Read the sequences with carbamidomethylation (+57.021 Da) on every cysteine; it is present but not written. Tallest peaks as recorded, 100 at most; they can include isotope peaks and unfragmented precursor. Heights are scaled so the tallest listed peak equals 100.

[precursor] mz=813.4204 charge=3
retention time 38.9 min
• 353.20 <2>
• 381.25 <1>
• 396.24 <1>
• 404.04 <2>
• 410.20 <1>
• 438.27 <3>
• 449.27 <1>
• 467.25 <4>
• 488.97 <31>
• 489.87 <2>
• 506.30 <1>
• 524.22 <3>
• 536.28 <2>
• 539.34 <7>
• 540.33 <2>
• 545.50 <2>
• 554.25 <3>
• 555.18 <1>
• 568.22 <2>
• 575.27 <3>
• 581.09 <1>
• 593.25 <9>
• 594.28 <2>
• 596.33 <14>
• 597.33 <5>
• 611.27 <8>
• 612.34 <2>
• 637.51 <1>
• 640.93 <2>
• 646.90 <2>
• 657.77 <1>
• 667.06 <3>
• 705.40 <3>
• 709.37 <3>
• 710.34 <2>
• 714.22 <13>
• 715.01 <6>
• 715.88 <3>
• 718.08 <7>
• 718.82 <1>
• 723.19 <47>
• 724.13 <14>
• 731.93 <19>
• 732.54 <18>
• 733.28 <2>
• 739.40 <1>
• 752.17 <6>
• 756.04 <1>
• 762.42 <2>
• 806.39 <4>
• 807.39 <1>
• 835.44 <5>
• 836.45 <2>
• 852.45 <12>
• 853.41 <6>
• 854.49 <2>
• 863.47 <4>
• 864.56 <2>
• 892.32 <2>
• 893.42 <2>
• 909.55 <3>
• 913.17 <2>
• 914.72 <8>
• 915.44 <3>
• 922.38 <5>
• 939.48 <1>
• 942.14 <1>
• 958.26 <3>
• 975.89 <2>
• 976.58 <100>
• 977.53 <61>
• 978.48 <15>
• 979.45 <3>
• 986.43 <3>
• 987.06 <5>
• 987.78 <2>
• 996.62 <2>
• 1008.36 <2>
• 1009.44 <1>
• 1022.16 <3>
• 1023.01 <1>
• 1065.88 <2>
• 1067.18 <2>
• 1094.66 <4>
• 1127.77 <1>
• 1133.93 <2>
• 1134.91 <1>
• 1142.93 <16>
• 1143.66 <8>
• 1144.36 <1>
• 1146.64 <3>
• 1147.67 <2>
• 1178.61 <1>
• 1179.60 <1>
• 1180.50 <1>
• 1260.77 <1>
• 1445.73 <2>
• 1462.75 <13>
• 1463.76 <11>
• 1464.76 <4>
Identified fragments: 539.34 y5 | 596.33 y6 | 709.37 y7 | 806.39 y8 | 863.47 y9 | 976.58 y10 | 488.97 y10(2+) | 1146.64 y12 | 914.72 y19(2+) | 958.26 y20(2+) | 1022.16 y22(2+) | 1142.93 y25(2+) | 467.25 b6 | 524.22 b7 | 611.27 b8 | 1178.61 b14 | 646.90 b15(2+) | 1462.75 b17 | 731.93 b17(2+) | 593.25 b8-H2O | 1445.73 b17-NH3 | 540.33 y5 iso1 | 594.28 b8-H2O iso1 | 597.33 y6 iso1 | 612.34 b8 iso1 | 710.34 y7 iso1 | 807.39 y8 iso1 | 864.56 y9 iso1 | 977.53 y10 iso1 | 1147.67 y12 iso1 | 1179.60 b14 iso1 | 1463.76 b17 iso1
Proposed peptide: GPPGSAGSPGKDGLNGLP(ox)GPIGPP(ox)GPR, probability 65%
Precursor neutral mass: 2437.239 Da

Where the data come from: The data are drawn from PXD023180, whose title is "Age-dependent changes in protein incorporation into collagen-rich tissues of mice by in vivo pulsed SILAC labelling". The biological source of the sample is Mus musculus. Sample conditions: treatment: pulsed SILAC heavy lysine diet. Protease for the digest: trypsin. MS/MS fragmentation: CID. Fragments were measured at unit resolution, so match them within 0.5 m/z.